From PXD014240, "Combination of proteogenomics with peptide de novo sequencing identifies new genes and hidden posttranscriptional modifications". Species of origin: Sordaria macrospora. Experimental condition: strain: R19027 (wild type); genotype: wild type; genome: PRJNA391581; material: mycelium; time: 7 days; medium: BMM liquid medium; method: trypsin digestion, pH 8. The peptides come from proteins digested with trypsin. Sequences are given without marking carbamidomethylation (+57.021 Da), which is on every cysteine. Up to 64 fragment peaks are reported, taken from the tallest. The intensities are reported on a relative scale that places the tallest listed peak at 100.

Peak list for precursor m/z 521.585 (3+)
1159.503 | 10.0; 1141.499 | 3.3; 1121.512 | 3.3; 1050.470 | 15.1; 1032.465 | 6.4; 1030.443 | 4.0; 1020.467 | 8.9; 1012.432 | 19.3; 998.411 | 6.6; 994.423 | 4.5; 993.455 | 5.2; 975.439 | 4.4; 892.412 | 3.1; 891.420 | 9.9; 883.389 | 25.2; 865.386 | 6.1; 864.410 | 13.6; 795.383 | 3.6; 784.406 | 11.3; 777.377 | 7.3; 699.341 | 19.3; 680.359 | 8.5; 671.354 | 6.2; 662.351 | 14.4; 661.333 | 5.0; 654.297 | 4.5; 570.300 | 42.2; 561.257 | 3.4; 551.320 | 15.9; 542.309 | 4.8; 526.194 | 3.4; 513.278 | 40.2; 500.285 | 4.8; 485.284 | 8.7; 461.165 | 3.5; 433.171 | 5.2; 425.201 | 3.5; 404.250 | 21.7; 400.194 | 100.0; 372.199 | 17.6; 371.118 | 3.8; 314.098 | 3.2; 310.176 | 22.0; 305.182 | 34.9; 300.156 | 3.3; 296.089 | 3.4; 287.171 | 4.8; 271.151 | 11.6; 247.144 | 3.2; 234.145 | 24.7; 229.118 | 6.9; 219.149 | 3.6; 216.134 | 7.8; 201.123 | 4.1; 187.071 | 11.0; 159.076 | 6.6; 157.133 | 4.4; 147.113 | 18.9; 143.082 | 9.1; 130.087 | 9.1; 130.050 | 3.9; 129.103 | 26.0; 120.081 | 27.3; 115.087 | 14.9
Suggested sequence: RNELGESD[-18.0106]EFVASK
Probability: 0.70
Lower-ranked matches: RNELGES[-18.0106]DEFVASK (confidence 0.15)
Same sequence; the site is what is uncertain.
Species: Sordaria macrospora | Precursor neutral mass: 1561.733 Da
Marked peaks under the best match: 147.113 = y1 +K, 234.145 = y2 +S, 305.182 = y3 +A, 404.250 = y4 +V, 551.320 = y5 +F, 680.359 = y6 +E, 777.377 = y7 +D[-18.0106], 864.410 = y8 +S, 993.455 = y9 +E, 1050.470 = y10 +G, 271.151 = b2 +RN, 400.194 = b3 +E, 513.278 = b4 +L, 570.300 = b5 +G, 699.341 = b6 +E, 883.389 = b8 +SD[-18.0106], 1012.432 = b9 +E, 1159.503 = b10 +F, 129.103 = y1-H2O, 130.087 = y1-NH3, 216.134 = y2-H2O, 287.171 = y3-H2O, 662.351 = y6-H2O, 975.439 = y9-H2O, 1032.465 = y10-H2O, 865.386 = b8-H2O, 994.423 = b9-H2O, 1141.499 = b10-H2O, 372.199 = a3, 485.284 = a4, 159.076 = internal AS, 187.071 = internal GE, 219.149 = internal FV-CO, 247.144 = internal FV, 296.089 = internal ESD[-18.0106]-H2O, 300.156 = internal ELG, 314.098 = internal ESD[-18.0106], 371.118 = internal GESD[-18.0106], 461.165 = internal SD[-18.0106]EF, 120.081 = Imm-F